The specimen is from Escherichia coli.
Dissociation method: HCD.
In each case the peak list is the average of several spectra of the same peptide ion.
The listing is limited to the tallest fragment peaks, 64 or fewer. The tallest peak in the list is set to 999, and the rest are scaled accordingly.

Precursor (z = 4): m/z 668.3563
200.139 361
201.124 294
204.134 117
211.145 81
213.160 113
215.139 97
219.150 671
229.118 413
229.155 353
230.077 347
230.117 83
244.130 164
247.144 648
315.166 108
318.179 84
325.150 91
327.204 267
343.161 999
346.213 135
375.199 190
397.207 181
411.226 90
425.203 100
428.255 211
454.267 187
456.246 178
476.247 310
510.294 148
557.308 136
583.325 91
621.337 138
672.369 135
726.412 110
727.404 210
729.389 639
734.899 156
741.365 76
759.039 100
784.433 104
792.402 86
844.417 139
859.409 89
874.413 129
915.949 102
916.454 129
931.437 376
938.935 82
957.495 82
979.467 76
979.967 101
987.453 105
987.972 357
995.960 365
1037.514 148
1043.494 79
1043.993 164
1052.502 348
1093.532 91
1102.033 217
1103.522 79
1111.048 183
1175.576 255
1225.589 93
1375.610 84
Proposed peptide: LDNLVFIINC(+57.02)NLQRLDGPVTGNGK (very high)
PTMs: carbamidomethylation on C10 | Chemical formula: C116H192N34O36S | Monoisotopic mass: 2669.3959 Da | Explained intensity: 37% | Backbone bonds with an ion: 14 of 23
Assigned peaks:
200.139 361 ?
201.124 294 a2
204.134 117 y2
211.145 81 ?
213.160 113 ?
215.139 97 ?
219.150 671 ?
229.118 413 b2
229.155 353 ?
230.077 347 ?
230.117 83 y5-NH3++
244.130 164 ?
247.144 648 ?
315.166 108 a3
318.179 84 y3
325.150 91 b3-H2O
327.204 267 internal NLV
343.161 999 b3
346.213 135 ?
375.199 190 y4
397.207 181 ?
411.226 90 ?
425.203 100 ?
428.255 211 a4
454.267 187 ?
456.246 178 b4
476.247 310 y5
510.294 148 ?
557.308 136 y11++
583.325 91 ?
621.337 138 y12++
672.369 135 y7
726.412 110 ?
727.404 210 ?
729.389 639 y8
734.899 156 y14++
741.365 76 ?
759.039 100 ?
784.433 104 ?
792.402 86 ?
844.417 139 y9
859.409 89 ?
874.413 129 ?
915.949 102 ?
916.454 129 ?
931.437 376 ?
938.935 82 ?
957.495 82 y10
979.467 76 ?
979.967 101 ?
987.453 105 ?
987.972 357 ?
995.960 365 ?
1037.514 148 ?
1043.494 79 ?
1043.993 164 ?
1052.502 348 ?
1093.532 91 ?
1102.033 217 ?
1103.522 79 ?
1111.048 183 ?
1175.576 255 ?
1225.589 93 ?
1375.610 84 ?